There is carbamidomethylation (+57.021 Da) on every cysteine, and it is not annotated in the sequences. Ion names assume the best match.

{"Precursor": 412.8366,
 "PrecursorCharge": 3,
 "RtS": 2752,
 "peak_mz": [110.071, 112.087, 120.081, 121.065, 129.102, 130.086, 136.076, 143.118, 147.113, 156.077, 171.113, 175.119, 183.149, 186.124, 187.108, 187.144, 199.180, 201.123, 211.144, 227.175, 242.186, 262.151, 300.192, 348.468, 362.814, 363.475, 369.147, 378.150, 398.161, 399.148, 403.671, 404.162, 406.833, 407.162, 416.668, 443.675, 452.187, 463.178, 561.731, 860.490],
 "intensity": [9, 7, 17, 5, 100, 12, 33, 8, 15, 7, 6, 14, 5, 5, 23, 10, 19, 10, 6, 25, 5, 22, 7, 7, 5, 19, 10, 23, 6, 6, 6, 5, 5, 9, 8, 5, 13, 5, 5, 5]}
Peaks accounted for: 175.119 y1 +R, 262.151 y2 +S, 561.731 y9++, 406.833 parent-H2O+++, 407.162 parent-NH3+++, 112.087 imm R-NH3, 120.081 imm F, 136.076 imm Y
Match: NYQTAPFDSR + a calcium ion in place of two protons (+37.947 Da) (site open) (tentative)
Precursor neutral mass: 1235.488 Da

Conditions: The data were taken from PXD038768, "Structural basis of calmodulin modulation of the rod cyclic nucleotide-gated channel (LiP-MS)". The sample originates from Bos taurus. Sample details: material: rod outer segment membranes. The digesting enzyme was trypsin. Peptides were fragmented with HCD and the spectra were recorded on Orbitrap Exploris 480.